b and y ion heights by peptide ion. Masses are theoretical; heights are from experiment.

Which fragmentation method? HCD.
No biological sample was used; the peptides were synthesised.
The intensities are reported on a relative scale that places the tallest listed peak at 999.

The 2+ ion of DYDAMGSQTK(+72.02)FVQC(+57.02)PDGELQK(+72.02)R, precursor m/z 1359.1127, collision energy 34
802.442 -- 999 [y6]
1014.521 -- 776 [y8]
175.119 -- 395 [y1]
394.124 -- 330 [b3]
616.378 -- 266 [y4]
375.235 -- 247 [y2]
465.162 -- 236 [b4]
917.469 -- 218 [y7]
279.098 -- 193 [b2]

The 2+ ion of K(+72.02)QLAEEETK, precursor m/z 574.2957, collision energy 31
147.113 -- 999 [y1]
329.182 -- 831 [b2]
248.160 -- 271 [y2]
819.409 -- 261 [y7]
706.325 -- 203 [y6]
386.198 -- 170 [b6++]
506.246 -- 158 [y4]
442.266 -- 153 [b3]
635.288 -- 120 [y5]
377.203 -- 83 [y3]
947.468 -- 69 [y8]
513.303 -- 20 [b4]
318.148 -- 13 [y5++]
900.431 -- 11 [b7]

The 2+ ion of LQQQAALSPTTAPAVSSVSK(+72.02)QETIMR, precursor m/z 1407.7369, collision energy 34
1604.831 -- 999 [y14]
640.341 -- 681 [b6]
242.150 -- 654 [b2]
1975.016 -- 587 [y18]
175.119 -- 507 [y1]
370.208 -- 454 [b3]
1064.541 -- 451 [y8]
1337.673 -- 435 [y11]
569.304 -- 384 [b5]
649.334 -- 370 [y5]
777.392 -- 249 [y6]

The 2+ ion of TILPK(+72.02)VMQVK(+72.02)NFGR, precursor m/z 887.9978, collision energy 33
1447.773 -- 999 [y11]
1051.535 -- 657 [y8]
1150.604 -- 621 [y9]
215.139 -- 529 [b2]
724.390 -- 469 [y11++]
920.495 -- 235 [y7]
693.368 -- 174 [y5]
1350.720 -- 171 [y10]
792.436 -- 148 [y6]
493.252 -- 121 [y4]
175.119 -- 102 [y1]
780.932 -- 68 [y12++]
1560.857 -- 68 [y12]
232.140 -- 63 [y2]
379.209 -- 45 [y3]
328.223 -- 25 [b3]

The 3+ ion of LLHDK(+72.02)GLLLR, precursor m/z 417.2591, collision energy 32
401.287 -- 999 [y3]
736.399 -- 626 [b6]
175.119 -- 581 [y1]
288.203 -- 541 [y2]
568.843 -- 323 [y9++]
512.301 -- 321 [y8++]
571.393 -- 316 [y5]
886.536 -- 228 [y7]
514.371 -- 212 [y4]
849.483 -- 132 [b7]
201.147 -- 124 [y3++]
368.703 -- 84 [b6++]
227.175 -- 78 [b2]
340.192 -- 68 [b5++]
479.261 -- 59 [b4]
771.509 -- 58 [y6]
364.234 -- 52 [b3]
679.377 -- 39 [b5]
257.689 -- 26 [y4++]
240.134 -- 17 [b4++]
962.567 -- 11 [b8]
144.605 -- 9 [y2++]
386.258 -- 7 [y6++]

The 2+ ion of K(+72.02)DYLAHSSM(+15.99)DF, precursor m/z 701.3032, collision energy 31
316.150 -- 999 [b2]
479.214 -- 683 [b3]
166.086 -- 397 [y1]
281.113 -- 390 [y2]
1086.456 -- 286 [y9]
663.335 -- 227 [b5]
923.393 -- 209 [y8]
739.272 -- 202 [y6]
887.426 -- 196 [b7]
444.217 -- 187 [b7++]
800.394 -- 179 [b6]
618.764 -- 163 [b10++]
1201.483 -- 131 [y10]
810.309 -- 125 [y7]
487.733 -- 99 [b8++]
974.458 -- 96 [b8]
462.200 -- 77 [y8++]
370.139 -- 39 [y6++]
428.149 -- 34 [y3]
1236.520 -- 34 [b10]
515.181 -- 31 [y4]
1121.493 -- 15 [b9]
405.658 -- 11 [y7++]
561.250 -- 8 [b9++]

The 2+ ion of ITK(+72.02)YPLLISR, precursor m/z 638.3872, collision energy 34
698.456 -- 999 [y6]
861.519 -- 545 [y7]
1061.635 -- 271 [y8]
1162.683 -- 77 [y9]
175.119 -- 77 [y1]
488.319 -- 51 [y4]
215.139 -- 47 [b2]
415.255 -- 46 [b3]
262.151 -- 45 [y2]
601.403 -- 41 [y5]
375.235 -- 40 [y3]
349.732 -- 37 [y6++]
578.318 -- 12 [b4]
431.263 -- 9 [y7++]
531.321 -- 9 [y8++]
581.845 -- 8 [y9++]
788.455 -- 5 [b6]

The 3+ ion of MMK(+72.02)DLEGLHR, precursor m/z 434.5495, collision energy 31
482.283 -- 999 [y4]
520.280 -- 664 [y8++]
611.326 -- 493 [y5]
312.178 -- 469 [y2]
175.119 -- 414 [y1]
839.437 -- 381 [y7]
585.800 -- 330 [y9++]
241.645 -- 289 [y4++]
578.231 -- 287 [b4]
724.410 -- 222 [y6]
425.262 -- 123 [y3]
263.088 -- 113 [b2]
420.222 -- 100 [y7++]
156.593 -- 96 [y2++]
213.135 -- 76 [y3++]
463.204 -- 65 [b3]
362.709 -- 52 [y6++]
306.167 -- 43 [y5++]
691.315 -- 37 [b5]
1039.553 -- 33 [y8]
410.683 -- 20 [b6++]
232.106 -- 19 [b3++]
877.379 -- 10 [b7]
289.619 -- 9 [b4++]

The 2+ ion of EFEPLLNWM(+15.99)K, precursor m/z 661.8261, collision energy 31
277.118 -- 999 [b2]
917.491 -- 896 [y7]
459.249 -- 755 [y7++]
707.354 -- 721 [y5]
594.270 -- 558 [y4]
480.228 -- 343 [y3]
294.148 -- 335 [y2]
147.113 -- 268 [y1]
820.439 -- 245 [y6]
1046.534 -- 171 [y8]
406.161 -- 139 [b3]
523.771 -- 35 [y8++]
843.425 -- 17 [b7]
354.181 -- 16 [y5++]
410.723 -- 6 [y6++]
597.305 -- 3 [y9++]

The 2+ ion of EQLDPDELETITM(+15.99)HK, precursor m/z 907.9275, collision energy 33
1329.635 -- 999 [y11]
258.108 -- 913 [b2]
147.113 -- 666 [y1]
746.387 -- 416 [y6]
665.321 -- 377 [y11++]
532.255 -- 327 [y4]
284.172 -- 257 [y2]
875.429 -- 247 [y7]
1117.556 -- 151 [y9]
1444.662 -- 147 [y12]
431.207 -- 140 [y3]
988.513 -- 124 [y8]

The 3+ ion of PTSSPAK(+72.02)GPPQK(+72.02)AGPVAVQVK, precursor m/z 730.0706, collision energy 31
797.488 -- 999 [y8]
868.525 -- 696 [y9]
695.906 -- 468 [y13++]
544.345 -- 383 [y5]
741.378 -- 330 [b7]
147.113 -- 321 [y1]
1068.641 -- 310 [y10]
374.240 -- 278 [y3]
1293.753 -- 278 [y12]
740.466 -- 262 [y7]
724.417 -- 248 [y14++]
541.262 -- 234 [b6]
199.108 -- 234 [b2]
448.230 -- 224 [b9++]
1120.563 -- 204 [b11]
798.399 -- 198 [b8]
373.172 -- 186 [b4]
371.193 -- 175 [b7++]
473.308 -- 163 [y4]
399.703 -- 157 [b8++]
246.181 -- 148 [y2]
370.737 -- 123 [y7++]
647.380 -- 110 [y12++]
399.248 -- 102 [y8++]
908.520 -- 60 [y17++]
992.505 -- 56 [b10]
995.552 -- 49 [y19++]
1196.700 -- 43 [y11]
952.036 -- 43 [y18++]
598.854 -- 40 [y11++]
895.452 -- 33 [b9]
643.414 -- 29 [y6]
534.824 -- 27 [y10++]
496.756 -- 19 [b10++]
1390.805 -- 19 [y13]
660.843 -- 15 [b12++]
1391.717 -- 15 [b13]
1320.679 -- 9 [b12]
824.475 -- 5 [y15++]
773.399 -- 5 [b15++]

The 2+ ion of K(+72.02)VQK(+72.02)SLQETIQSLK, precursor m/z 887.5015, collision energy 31
428.250 -- 999 [b3]
300.192 -- 947 [b2]
1146.636 -- 618 [y10]
946.520 -- 502 [y8]
818.462 -- 492 [y7]
347.229 -- 389 [y3]
475.287 -- 388 [y4]
1346.753 -- 351 [y11]
689.419 -- 306 [y6]
1474.811 -- 298 [y12]
147.113 -- 297 [y1]
588.372 -- 258 [y5]
260.197 -- 233 [y2]
628.366 -- 196 [b4]
1059.604 -- 195 [y9]
1573.880 -- 137 [y13]
530.306 -- 98 [y9++]
715.398 -- 75 [b5]
737.909 -- 73 [y12++]
1186.631 -- 62 [b9]
714.391 -- 54 [b11++]
828.483 -- 28 [b6]
1427.774 -- 16 [b11]
1085.584 -- 14 [b8]
956.541 -- 11 [b7]
543.295 -- 10 [b8++]

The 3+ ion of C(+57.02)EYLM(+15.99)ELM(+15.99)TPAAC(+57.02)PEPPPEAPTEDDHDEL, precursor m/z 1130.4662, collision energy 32
781.336 -- 999 [y14++]
1070.427 -- 260 [y9]
732.810 -- 240 [y13++]
1561.665 -- 198 [y14]
1367.560 -- 162 [y12]
513.230 -- 78 [y4]
894.384 -- 70 [y16++]
1141.464 -- 56 [y10]
1464.613 -- 52 [y13]
628.257 -- 48 [y5]
955.390 -- 48 [b7]
1925.779 -- 37 [b16]
743.284 -- 29 [y6]
872.327 -- 26 [y7]
1699.683 -- 25 [b14]
2018.828 -- 20 [y18]
1270.507 -- 9 [y11]
261.145 -- 9 [y2]
132.102 -- 9 [y1]
1102.425 -- 7 [b8]
684.284 -- 6 [y12++]